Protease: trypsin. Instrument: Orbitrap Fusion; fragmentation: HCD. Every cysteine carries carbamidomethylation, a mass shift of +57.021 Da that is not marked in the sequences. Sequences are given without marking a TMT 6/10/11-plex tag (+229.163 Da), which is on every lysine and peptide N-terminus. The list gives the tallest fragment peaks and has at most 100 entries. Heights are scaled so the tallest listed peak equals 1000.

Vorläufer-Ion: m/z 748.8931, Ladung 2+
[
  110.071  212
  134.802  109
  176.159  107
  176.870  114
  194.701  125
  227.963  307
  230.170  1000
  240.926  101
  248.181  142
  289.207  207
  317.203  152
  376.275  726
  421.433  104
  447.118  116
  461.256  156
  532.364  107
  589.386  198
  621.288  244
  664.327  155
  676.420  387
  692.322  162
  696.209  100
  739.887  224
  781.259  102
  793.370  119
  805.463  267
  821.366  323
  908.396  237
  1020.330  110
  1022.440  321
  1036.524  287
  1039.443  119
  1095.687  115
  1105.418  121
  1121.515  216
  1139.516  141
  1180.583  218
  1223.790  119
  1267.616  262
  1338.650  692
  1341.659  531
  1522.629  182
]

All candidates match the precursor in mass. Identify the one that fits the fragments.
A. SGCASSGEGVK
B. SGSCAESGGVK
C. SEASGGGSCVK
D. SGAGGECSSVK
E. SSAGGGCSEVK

Result: B, SGSCAESGGVK. b and y ions matched to peaks: 8 for A, 15 for B, 5 for C, 5 for D and 5 for E.

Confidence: 0.99
Peaks accounted for:
230.170 intact tag
289.207 a1
317.203 b1
376.275 y1
461.256 b3
532.364 y3
589.386 y4
621.288 b4
664.327 a5
676.420 y5
692.322 b5
739.887 prec-H2O 2+
793.370 a6
805.463 y6
821.366 b6
908.396 b7
1022.440 b9
1036.524 y8
1121.515 b10
1180.583 y10